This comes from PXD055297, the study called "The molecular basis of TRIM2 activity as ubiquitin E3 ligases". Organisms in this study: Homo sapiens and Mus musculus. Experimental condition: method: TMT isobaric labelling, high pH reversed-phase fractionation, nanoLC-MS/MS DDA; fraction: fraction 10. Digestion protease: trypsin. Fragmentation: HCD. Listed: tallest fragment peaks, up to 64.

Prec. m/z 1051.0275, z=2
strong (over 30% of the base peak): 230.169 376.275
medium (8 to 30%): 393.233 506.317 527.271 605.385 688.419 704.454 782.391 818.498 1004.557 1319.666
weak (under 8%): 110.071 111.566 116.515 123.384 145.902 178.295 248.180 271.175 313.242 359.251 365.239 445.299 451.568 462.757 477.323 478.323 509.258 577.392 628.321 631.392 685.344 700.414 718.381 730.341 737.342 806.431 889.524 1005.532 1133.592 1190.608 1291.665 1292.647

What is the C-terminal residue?
That is lysine (K).

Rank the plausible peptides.
[+229.1629]-YLVVNADEGEPGTC[+47.9847]K[+229.1629] (prob. 90%)

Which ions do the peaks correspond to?
| m/z | ion |
|---|---|
| 230.17 | cleaved tag |
| 359.25 | y(1)-NH3+ |
| 365.24 | a(1)+ |
| 376.28 | y(1)+ |
| 393.23 | b(1)+ |
| 478.32 | a(2)+ |
| 506.32 | b(2)+ |
| 509.26 | y(2)-H2O+ |
| 527.27 | y(2)+ |
| 577.39 | a(3)+ |
| 605.39 | b(3)+ |
| 628.32 | y(3)+ |
| 685.34 | y(4)+ |
| 704.45 | b(4)+ |
| 782.39 | y(5)+ |
| 818.50 | b(5)+ |
| 889.52 | b(6)+ |
| 1004.56 | b(7)+ |
| 1133.59 | b(8)+ |
| 1291.67 | a(10)+ |
| 1319.67 | b(10)+ |

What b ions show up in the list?
b1, b2, b3, b4, b5, b6, b7, b8 and b10.

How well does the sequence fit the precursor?
Expected m/z 1051.0298; deviation -2.2 ppm.

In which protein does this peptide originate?
NADH dehydrogenase [ubiquinone] flavoprotein 1, mitochondrial (NDUFV1, P49821, Homo sapiens), residues 112 to 126; it is shared, with other genes numbering 1.